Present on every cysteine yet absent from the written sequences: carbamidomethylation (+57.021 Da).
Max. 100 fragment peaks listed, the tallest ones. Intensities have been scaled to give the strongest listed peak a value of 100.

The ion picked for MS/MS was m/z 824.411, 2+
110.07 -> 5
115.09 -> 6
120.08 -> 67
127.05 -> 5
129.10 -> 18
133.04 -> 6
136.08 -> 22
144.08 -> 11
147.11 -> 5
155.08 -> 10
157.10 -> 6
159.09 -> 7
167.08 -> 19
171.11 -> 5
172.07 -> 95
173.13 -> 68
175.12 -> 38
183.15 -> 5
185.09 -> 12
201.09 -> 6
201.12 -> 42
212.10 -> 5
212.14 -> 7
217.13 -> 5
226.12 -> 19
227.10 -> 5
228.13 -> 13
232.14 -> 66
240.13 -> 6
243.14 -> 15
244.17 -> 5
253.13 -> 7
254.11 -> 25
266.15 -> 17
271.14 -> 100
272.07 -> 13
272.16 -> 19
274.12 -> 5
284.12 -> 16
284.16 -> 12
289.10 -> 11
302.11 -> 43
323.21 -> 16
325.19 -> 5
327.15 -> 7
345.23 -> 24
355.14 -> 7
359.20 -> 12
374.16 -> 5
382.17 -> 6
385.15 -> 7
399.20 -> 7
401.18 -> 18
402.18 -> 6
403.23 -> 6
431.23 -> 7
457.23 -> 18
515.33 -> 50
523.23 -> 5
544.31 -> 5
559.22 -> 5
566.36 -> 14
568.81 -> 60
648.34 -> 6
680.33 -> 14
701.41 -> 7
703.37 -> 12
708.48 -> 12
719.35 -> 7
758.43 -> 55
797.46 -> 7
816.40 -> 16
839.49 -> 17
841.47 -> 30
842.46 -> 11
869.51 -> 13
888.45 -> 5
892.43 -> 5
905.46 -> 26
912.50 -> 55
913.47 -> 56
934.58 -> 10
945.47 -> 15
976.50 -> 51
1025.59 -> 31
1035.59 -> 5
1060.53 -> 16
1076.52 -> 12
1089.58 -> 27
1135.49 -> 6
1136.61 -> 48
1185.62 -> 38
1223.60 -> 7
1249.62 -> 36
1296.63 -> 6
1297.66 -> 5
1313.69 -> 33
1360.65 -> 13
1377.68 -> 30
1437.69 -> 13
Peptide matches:
* NGVQCLAM[+15.9949]GWGLLGR [firm, 99%]
Calculated monoisotopic mass: 1646.8021 Da
Bonds covered: 12 of 14
Protein's organism: Homo sapiens
Neutral mass: 1646.807 Da
Residues whose order the peaks leave open: N1-G2, G11-L12
Labelled peaks:
133.04	immonium C(cam)
144.08	a2
159.09	immonium W
172.07	b2
175.12	y1
232.14	y2
243.14	a3
253.13	b3-H2O
254.11	b3-NH3
271.14	b3
345.23	y3
382.17	b4-NH3
399.20	b4
402.18	int(QCL)
515.33	y5
559.22	b5
701.41	y6
758.43	y7
905.46	y8
912.50	y9-CH4SO
976.50	y9
1025.59	y10-CH4SO
1089.58	y10
1185.62	y11-CH4SO
1249.62	y11
1360.65	y12-NH3
1377.68	y12

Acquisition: This sample is of Homo sapiens origin. Conditions of this sample: material: urine; clinical group: healthy; extract: protein fraction (ultrafiltration retentate, digested); fraction: fraction 3-5; method: LC-MS/MS, Q Exactive. Fragmented using HCD.